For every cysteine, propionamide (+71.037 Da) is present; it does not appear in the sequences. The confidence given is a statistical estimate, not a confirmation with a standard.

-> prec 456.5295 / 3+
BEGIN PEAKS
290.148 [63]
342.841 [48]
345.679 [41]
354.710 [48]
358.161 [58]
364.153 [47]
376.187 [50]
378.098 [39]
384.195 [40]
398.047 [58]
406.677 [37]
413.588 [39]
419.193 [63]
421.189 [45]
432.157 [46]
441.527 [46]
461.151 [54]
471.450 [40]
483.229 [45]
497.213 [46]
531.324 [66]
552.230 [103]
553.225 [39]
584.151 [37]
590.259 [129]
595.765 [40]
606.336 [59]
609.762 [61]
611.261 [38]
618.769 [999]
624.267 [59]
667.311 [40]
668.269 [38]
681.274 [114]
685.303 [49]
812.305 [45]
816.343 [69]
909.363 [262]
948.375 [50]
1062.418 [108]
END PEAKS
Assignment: MGNRPMEMMDR (0.99)
Modifications: none; Precursor mass error: +3.8 ppm; Matched intensity: 56%; Bond coverage: 8 of 10; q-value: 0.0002; Protein: cGMP-dependent 3',5'-cyclic phosphodiesterase (PDE2A, O00408); Species: Homo sapiens; Neutral mass: 1366.567 Da; Specificity: one end was not made by the enzyme
Ion assignments: 290.148 y2, 421.189 y3, 552.230 y4, 681.274 y5, 812.305 y6, 909.363 y7, 590.259 y9(2+), 618.769 y10(2+), 816.343 b7, 609.762 y10-18(2+)

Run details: The specimen is from Homo sapiens. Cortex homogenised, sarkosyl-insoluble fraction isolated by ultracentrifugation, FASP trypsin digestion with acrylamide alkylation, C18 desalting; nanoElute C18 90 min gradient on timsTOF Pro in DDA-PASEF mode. Sample details: material: cerebral cortex; clinical group: Alzheimer disease; extract: sarkosyl-insoluble fraction. Protease used: trypsin. The mass spectrometer was timsTOF Pro.